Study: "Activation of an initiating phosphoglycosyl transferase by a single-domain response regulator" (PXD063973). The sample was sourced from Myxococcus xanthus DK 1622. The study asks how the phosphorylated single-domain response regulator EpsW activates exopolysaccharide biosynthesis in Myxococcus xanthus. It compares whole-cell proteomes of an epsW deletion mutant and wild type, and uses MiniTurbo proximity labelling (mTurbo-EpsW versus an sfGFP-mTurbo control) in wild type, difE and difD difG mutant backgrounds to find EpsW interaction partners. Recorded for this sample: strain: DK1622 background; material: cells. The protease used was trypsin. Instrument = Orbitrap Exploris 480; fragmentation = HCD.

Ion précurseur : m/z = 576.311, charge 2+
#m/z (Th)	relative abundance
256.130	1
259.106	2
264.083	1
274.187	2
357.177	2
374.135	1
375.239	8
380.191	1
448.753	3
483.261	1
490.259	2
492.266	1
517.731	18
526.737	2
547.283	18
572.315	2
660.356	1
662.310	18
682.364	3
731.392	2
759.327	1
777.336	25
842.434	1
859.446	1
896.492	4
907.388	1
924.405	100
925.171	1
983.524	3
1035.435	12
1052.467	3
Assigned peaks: 572.32 is y6 | 896.49 is y9 | 448.75 is y9^2 | 983.52 is y10 | 492.27 is y10^2 | 256.13 is b3 | 483.26 is y5-H2O
Candidates, best first:
1. APSPNLATGARP, probability 70%
Measured neutral mass: 1150.607 Da